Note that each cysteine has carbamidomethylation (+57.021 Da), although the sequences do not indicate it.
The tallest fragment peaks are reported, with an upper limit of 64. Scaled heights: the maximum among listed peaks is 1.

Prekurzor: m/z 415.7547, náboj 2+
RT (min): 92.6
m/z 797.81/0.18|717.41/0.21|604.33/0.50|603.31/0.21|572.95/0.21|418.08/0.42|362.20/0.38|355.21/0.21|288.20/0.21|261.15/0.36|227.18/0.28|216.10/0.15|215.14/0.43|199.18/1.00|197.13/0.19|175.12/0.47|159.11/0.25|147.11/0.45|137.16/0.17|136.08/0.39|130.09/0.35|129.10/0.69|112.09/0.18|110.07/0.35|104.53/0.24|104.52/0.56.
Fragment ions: 147.11 -> y1; 261.15 -> y3; 362.20 -> y4; 604.33 -> y6; 717.41 -> y7; 227.18 -> b2; 129.10 -> y1-H2O; 130.09 -> y1-NH3; 199.18 -> a2
Best match: LLELTGGK
Confidence in the match: 99%
PTMs: none
Theoretical neutral mass: 829.4909 Da
Matched intensity: 47%
From protein: Oxidoreductase, zinc-binding dehydrogenase family protein (L490_1684, A0ABR4RC51)
Position in protein: 204-211

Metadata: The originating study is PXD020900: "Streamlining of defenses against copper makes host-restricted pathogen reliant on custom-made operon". This one is from Bordetella bronchiseptica. Sample details: material: cells; medium: Stainer-Scholte medium. Protein digestion was performed with trypsin. Instrument | Q Exactive.